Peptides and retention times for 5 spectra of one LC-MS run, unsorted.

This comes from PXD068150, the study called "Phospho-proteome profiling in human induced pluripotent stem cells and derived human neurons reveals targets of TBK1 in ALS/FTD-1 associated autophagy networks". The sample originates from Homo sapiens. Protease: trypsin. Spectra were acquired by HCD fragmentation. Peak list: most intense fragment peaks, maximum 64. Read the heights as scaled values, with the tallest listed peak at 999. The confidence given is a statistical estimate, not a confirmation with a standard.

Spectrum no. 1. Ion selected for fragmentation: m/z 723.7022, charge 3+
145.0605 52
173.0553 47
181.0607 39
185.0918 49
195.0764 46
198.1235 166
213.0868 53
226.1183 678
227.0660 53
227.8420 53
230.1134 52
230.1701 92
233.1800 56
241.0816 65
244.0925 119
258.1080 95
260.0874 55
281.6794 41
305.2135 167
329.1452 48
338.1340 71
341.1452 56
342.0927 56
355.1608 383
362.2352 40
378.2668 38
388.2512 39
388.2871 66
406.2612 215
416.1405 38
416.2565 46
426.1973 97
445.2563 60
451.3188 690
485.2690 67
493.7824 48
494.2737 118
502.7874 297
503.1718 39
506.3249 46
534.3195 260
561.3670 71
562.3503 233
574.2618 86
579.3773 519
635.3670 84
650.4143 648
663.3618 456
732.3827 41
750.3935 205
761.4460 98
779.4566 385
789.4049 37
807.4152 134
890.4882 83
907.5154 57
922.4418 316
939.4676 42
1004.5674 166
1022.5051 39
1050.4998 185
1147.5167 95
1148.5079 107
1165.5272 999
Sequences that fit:
  (+304.21)-TQESGDQDPQEAQK(+304.21) (confidence 99%)
Peak identities:
145.0605	int SG
173.0553	int GD
185.0918	int DP-CO
198.1235	int PQ-CO
213.0868	int DP
226.1183	int PQ
230.1134	int QE-CO
244.0925	int DQ
258.1080	int QE
260.0874	int SGD
281.6794	y2-NH3²⁺
305.2135	intact tag
329.1452	int QEA
341.1452	int QDP
355.1608	int PQE
378.2668	a1
406.2612	b1
416.1405	int GDQD
426.1973	int PQEA
445.2563	y5-H2O²⁺
451.3188	y1
493.7824	y6-H2O²⁺
494.2737	y6-NH3²⁺
502.7874	y6²⁺
506.3249	a2
534.3195	b2
561.3670	y2-H2O
562.3503	y2-NH3
579.3773	y2
635.3670	a3
650.4143	y3
663.3618	b3
732.3827	b4-H2O
750.3935	b4
761.4460	y4-H2O
779.4566	y4
789.4049	b5-H2O
807.4152	b5
890.4882	y5-NH3
907.5154	y5
922.4418	b6
1004.5674	y6
1022.5051	a7
1050.4998	b7
1147.5167	b8-H2O
1148.5079	b8-NH3
1165.5272	b8
RT (min): 90.6

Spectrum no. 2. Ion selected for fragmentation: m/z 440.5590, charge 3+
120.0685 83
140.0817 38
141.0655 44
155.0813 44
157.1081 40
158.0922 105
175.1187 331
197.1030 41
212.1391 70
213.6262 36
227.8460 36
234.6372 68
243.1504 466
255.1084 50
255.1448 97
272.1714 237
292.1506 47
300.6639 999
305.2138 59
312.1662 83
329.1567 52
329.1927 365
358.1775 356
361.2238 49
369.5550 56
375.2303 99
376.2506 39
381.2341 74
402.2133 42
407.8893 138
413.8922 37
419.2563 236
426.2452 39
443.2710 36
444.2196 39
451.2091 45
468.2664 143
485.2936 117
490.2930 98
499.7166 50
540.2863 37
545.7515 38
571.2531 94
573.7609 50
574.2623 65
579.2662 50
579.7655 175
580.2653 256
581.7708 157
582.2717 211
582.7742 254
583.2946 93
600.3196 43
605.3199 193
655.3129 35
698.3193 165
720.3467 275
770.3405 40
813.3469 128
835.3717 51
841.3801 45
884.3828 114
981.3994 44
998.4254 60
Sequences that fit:
  (+304.21)-NADDDRGPR (confidence 99%)
Peak identities:
155.0813	int GP
157.1081	y1-H2O
158.0922	y1-NH3
175.1187	y1
234.6372	y4-NH3²⁺
243.1504	y4²⁺
255.1448	y2-NH3
272.1714	y2
292.1506	y5-NH3²⁺
300.6639	y5²⁺
305.2138	intact tag
312.1662	y3-NH3
329.1567	int DRG
329.1927	y3
358.1775	y6²⁺
419.2563	b1
451.2091	y8²⁺
468.2664	y4-NH3
485.2936	y4
490.2930	b2
583.2946	y5-NH3
600.3196	y5
605.3199	b3
698.3193	y6-NH3
720.3467	b4
813.3469	y7-NH3
835.3717	b5
884.3828	y8-NH3
RT (min): 56.9

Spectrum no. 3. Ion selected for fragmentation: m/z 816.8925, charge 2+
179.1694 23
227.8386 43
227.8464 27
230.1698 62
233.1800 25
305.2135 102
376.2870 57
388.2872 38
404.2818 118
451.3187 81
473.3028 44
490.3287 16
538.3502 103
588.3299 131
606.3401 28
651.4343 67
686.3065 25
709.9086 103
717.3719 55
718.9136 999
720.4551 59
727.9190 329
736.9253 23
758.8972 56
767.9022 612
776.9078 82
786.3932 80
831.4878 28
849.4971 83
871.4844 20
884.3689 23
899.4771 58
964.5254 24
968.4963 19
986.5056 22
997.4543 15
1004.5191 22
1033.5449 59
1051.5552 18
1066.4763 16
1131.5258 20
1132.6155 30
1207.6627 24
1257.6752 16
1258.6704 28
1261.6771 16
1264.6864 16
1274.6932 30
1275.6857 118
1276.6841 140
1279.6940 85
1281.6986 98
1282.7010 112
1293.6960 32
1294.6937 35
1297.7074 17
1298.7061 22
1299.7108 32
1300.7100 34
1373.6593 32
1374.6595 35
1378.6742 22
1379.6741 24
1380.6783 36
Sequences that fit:
  (+304.21)-VS(+79.97)DES(+79.97)LSK(+304.21) (confidence 99%)
Peak identities:
305.2135	intact tag
376.2870	a1
404.2818	b1
451.3187	y1
473.3028	b2-H3PO4
538.3502	y2
588.3299	b3-H3PO4
651.4343	y3
686.3065	b3
717.3719	b4-H3PO4
720.4551	y4-H3PO4
767.9022	prec-H3PO4²⁺
849.4971	y5-H3PO4
884.3689	b5-H3PO4
964.5254	y6-H3PO4
997.4543	b6-H3PO4
1131.5258	y7-H3PO4
RT (min): 149.0

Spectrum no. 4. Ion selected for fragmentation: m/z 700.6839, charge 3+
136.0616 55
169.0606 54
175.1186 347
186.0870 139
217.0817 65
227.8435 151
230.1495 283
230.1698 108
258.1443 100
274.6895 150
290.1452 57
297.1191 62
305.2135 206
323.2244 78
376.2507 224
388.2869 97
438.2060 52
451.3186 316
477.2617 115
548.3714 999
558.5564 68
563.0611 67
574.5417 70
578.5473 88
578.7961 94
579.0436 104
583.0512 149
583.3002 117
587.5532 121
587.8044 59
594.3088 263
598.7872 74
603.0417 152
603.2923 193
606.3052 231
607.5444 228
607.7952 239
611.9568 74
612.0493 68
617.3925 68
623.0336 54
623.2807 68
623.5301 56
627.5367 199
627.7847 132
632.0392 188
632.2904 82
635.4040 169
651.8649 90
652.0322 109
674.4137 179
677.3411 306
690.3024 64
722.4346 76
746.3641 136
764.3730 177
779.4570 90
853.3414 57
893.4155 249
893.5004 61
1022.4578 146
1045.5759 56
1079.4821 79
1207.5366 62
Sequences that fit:
  (+304.21)-GDEASEEGQNGSSPK(+304.21) (confidence 99%)
Peak identities:
274.6895	y2²⁺
305.2135	intact tag
451.3186	y1
477.2617	b2
548.3714	y2
606.3052	b3
617.3925	y3-H2O
635.4040	y3
677.3411	b4
722.4346	y4
746.3641	b5-H2O
764.3730	b5
779.4570	y5
893.4155	b6
893.5004	y6
1022.4578	b7
1079.4821	b8
1207.5366	b9
RT (min): 88.9

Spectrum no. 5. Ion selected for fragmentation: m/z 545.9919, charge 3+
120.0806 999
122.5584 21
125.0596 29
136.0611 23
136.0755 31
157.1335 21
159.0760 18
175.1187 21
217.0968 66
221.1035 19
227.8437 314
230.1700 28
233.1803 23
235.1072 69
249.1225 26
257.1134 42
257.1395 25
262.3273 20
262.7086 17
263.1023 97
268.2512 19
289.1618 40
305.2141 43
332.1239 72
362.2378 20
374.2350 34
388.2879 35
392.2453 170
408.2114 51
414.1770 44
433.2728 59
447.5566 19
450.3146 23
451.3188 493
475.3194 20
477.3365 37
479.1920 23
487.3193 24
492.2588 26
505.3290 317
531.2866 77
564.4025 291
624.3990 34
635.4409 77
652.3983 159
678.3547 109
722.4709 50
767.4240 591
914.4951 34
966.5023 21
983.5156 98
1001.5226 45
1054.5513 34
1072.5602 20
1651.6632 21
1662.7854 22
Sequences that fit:
  (+304.21)-SIFDFSALK(+304.21) (confidence 99%)
Peak identities:
120.0806	imm F
159.0760	int SA
217.0968	int FS-H2O
235.1072	int FS
263.1023	int FD
305.2141	intact tag
392.2453	b1
451.3188	y1
477.3365	a2
487.3193	b2-H2O
505.3290	b2
564.4025	y2
624.3990	a3
635.4409	y3
652.3983	b3
722.4709	y4
767.4240	b4
914.4951	b5
983.5156	b6-H2O
1001.5226	b6
1054.5513	b7-H2O
1072.5602	b7
RT (min): 198.0